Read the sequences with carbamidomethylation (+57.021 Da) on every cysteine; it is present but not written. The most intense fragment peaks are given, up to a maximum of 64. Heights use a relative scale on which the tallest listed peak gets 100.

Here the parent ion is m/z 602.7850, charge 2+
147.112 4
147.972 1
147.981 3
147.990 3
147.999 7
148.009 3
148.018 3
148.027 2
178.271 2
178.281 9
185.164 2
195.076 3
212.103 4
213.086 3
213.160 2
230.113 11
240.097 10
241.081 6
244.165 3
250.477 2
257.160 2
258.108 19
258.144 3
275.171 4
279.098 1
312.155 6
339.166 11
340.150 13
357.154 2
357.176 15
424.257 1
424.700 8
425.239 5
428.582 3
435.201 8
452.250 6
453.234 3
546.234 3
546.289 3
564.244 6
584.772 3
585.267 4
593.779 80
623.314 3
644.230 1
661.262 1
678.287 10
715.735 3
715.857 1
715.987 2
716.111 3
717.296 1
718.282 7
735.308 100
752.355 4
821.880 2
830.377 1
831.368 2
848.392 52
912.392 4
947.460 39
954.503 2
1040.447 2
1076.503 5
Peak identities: [(735.308, "y6"), (593.779, "prec-H2O++"), (848.392, "y7"), (947.460, "y8"), (258.108, "b2"), (357.176, "b3"), (340.150, "b3-NH3"), (339.166, "b3-H2O"), (230.113, "a2"), (678.287, "y5"), (240.097, "b2-H2O"), (435.201, "y3"), (424.700, "y7++"), (718.282, "y6-NH3"), (564.244, "y4"), (241.081, "b2-NH3"), (452.250, "b4-H2O"), (1076.503, "y9"), (912.392, "b8-H2O"), (275.171, "y2"), (147.112, "y1"), (752.355, "b7-H2O"), (546.234, "y4-H2O"), (453.234, "b4-NH3"), (258.144, "y2-NH3"), (623.314, "b6-H2O"), (257.160, "y2-H2O"), (1040.447, "b9-H2O"), (185.164, "internal VI-CO"), (831.368, "y7-NH3"), (213.160, "internal VI"), (830.377, "y7-H2O"), (661.262, "y5-NH3"), (717.296, "y6-H2O")]
Best candidate: QEVIGNECQK
Match probability: 99%
PTMs: only the fixed ones
Calculated monoisotopic mass: 1203.5554 Da
Matched intensity: 83%
Backbone bonds with an ion: 9 of 9
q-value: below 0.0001
Source protein: Chromodomain-helicase-DNA-binding protein 9 (CHD9, Q3L8U1)
Order not fixed by the main ion series: none

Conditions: The study covers Homo sapiens and Mus musculus. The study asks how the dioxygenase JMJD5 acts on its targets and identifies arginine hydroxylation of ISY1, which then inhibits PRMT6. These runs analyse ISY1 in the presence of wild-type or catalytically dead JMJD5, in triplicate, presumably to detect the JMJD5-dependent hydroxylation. Conditions of this sample: genotype: JMJD5 catalytically dead mutant. Digestion protease: trypsin. Instrument: Orbitrap Fusion Lumos; fragmentation: HCD.